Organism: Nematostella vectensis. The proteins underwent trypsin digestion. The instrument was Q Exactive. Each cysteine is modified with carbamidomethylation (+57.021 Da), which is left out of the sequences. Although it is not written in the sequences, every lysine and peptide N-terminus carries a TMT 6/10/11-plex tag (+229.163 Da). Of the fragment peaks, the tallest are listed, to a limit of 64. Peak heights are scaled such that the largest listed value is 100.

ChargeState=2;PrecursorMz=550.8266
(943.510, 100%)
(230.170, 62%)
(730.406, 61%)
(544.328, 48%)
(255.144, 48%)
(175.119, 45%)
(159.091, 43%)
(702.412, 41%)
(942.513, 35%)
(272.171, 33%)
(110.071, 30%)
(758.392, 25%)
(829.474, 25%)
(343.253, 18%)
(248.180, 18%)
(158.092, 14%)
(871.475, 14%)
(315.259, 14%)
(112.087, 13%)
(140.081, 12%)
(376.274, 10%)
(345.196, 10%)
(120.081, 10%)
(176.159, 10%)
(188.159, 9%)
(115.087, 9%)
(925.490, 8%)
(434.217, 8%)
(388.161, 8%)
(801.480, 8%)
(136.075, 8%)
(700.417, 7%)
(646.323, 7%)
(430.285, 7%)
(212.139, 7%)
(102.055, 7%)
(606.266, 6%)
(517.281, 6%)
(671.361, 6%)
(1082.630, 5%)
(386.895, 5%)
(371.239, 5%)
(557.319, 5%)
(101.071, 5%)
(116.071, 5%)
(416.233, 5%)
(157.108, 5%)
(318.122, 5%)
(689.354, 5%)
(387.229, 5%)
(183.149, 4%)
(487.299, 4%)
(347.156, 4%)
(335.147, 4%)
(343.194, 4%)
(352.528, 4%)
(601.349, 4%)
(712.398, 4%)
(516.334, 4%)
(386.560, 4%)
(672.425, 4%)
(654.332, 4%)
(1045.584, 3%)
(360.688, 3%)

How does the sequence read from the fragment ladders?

Taking the precursor at m/z 550.8266 with its charge of 2+, we get a neutral mass of 1099.639 Da.

With water plus a proton (19.018) as the starting point, the y ladder from the C-terminus reads:
y1 175.119: +156.101 = R
y2 272.171: +97.052 = P
y3 371.239: +99.068 = V
y4 557.319: +186.080 = W
y5 671.361: +114.042 = N
y6 758.392: +87.031 = S
Final y -> MH+: 342.25 = L/I with the terminal +229.16

Beginning at a proton (1.007), read the b ions from the N-terminus:
b1 343.253: +342.246 = L/I with the terminal +229.16
b2 430.285: +87.032 = S
b3 544.328: +114.043 = N
b4 730.406: +186.078 = W
b5 829.474: +99.068 = V
Beyond the last b ion, up to the whole peptide (MH+, less water): 253.16 = a gap consistent with P + R

Spectrum assigned to LSNWVPR (calc. 1099.634 Da). These steps cannot tell L from I.

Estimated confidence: 99%
Fragment ions: 112.087 -> immonium R-NH3; 157.108 -> y1-H2O; 158.092 -> y1-NH3; 159.091 -> immonium W; 175.119 -> y1; 230.170 -> whole tag; 255.144 -> y2-NH3; 272.171 -> y2; 315.259 -> a1; 343.253 -> b1; 371.239 -> y3; 388.161 -> SNW internal; 430.285 -> b2; 516.334 -> a3; 544.328 -> b3; 557.319 -> y4; 654.332 -> y5-NH3; 671.361 -> y5; 702.412 -> a4; 712.398 -> b4-H2O; 730.406 -> b4; 758.392 -> y6; 801.480 -> a5; 829.474 -> b5